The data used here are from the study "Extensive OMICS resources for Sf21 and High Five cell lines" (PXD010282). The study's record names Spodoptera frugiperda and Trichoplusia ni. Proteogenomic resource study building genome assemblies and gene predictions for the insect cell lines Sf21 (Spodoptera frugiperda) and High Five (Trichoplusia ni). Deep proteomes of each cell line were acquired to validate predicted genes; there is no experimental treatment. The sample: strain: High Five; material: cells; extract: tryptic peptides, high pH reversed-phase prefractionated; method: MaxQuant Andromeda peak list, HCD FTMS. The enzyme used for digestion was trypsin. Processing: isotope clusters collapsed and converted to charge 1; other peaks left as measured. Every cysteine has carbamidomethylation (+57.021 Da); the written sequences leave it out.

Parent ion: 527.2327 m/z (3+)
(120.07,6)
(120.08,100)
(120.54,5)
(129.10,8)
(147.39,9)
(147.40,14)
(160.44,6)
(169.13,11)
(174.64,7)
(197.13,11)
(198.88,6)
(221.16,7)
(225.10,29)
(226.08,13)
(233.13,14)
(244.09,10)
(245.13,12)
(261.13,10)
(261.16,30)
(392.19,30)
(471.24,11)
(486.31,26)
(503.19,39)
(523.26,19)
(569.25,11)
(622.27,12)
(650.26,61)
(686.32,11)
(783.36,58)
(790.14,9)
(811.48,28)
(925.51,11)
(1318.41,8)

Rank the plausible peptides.
SHYDFFPYFDNK
P(correct): 0.99

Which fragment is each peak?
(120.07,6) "unassigned"
(120.08,100) "Imm-F"
(120.54,5) "unassigned"
(129.10,8) "y1-H2O"
(147.39,9) "unassigned"
(147.40,14) "unassigned"
(160.44,6) "unassigned"
(169.13,11) "unassigned"
(174.64,7) "unassigned"
(197.13,11) "unassigned"
(198.88,6) "unassigned"
(221.16,7) "unassigned"
(225.10,29) "b2"
(226.08,13) "unassigned"
(233.13,14) "int PY-CO"
(244.09,10) "unassigned"
(245.13,12) "int FP"
(261.13,10) "int PY"
(261.16,30) "y2"
(392.19,30) "y6 2+"
(471.24,11) "unassigned"
(486.31,26) "unassigned"
(503.19,39) "b4"
(523.26,19) "unassigned"
(569.25,11) "unassigned"
(622.27,12) "a5"
(650.26,61) "b5"
(686.32,11) "y5"
(783.36,58) "y6"
(790.14,9) "unassigned"
(811.48,28) "unassigned"
(925.51,11) "unassigned"
(1318.41,8) "unassigned"

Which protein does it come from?
Uncharacterized protein LOC118282435 (LOC118282435, A0A9R0E1I0, Spodoptera frugiperda), residues 707 to 718; number of other genes with the same peptide: 2.